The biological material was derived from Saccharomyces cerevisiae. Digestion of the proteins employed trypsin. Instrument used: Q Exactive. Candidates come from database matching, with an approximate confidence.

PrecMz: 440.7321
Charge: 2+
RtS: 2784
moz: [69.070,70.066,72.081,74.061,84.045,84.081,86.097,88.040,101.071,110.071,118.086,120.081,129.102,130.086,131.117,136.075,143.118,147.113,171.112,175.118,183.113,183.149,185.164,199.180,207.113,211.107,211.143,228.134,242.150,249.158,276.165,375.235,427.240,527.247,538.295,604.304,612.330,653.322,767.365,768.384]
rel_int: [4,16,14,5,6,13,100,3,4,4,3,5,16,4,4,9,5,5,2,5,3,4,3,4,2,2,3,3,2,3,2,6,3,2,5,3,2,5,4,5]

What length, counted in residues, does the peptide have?
7 amino acid residues.

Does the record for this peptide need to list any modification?
Modifications to report: none.

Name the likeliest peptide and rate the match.
  LNDYVTR	90%

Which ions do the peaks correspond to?
72.081 imm V
74.061 imm T
86.097 imm L/I
88.040 imm D
136.075 imm Y
175.118 y1
211.107 b2-NH3
228.134 b2
276.165 y2
375.235 y3
538.295 y4
653.322 y5
767.365 y6

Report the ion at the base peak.
m/z 86.097 represents imm L/I, namely the immonium ion of leucine or isoleucine.